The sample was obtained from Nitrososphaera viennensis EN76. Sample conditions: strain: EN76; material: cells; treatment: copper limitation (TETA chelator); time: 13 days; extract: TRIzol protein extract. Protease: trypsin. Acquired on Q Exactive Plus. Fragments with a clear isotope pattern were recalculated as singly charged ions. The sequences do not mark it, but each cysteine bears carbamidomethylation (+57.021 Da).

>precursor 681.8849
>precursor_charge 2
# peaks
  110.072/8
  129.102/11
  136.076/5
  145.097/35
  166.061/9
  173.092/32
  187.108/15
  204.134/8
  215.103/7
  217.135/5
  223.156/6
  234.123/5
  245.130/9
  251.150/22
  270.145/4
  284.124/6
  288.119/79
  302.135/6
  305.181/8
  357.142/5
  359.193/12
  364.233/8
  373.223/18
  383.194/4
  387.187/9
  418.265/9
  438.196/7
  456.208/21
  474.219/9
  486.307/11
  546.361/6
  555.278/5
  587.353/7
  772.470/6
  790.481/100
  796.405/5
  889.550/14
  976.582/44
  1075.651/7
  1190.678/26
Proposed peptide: TADVSVPFKLTGK
Reliability: 99%
Close rivals: none in contention
Calculated mass: 1361.7555 Da
Precursor mass error: -0.2 ppm
Explained intensity: 86%
Backbone bonds with an ion: 9 of 12
Protein's organism: Nitrososphaera viennensis
Labelled peaks:
m/z 204.134: y_2
m/z 305.181: y_3
m/z 418.265: y_4
m/z 546.361: y_5
m/z 790.481: y_7
m/z 889.550: y_8
m/z 976.582: y_9
m/z 1075.651: y_10
m/z 1190.678: y_11
m/z 173.092: b_2
m/z 288.119: b_3
m/z 387.187: b_4
m/z 474.219: b_5
m/z 129.102: y_1-H2O
m/z 187.108: y_2-NH3
m/z 772.470: y_7-H2O
m/z 456.208: b_5-H2O
m/z 555.278: b_6-H2O
m/z 145.097: a_2
m/z 359.193: a_4
m/z 215.103: int DV
m/z 217.135: int PF-CO
m/z 245.130: int PF
m/z 284.124: int DVS-H2O
m/z 302.135: int DVS
m/z 373.223: int PFK
m/z 486.307: int PFKL
m/z 587.353: int PFKLT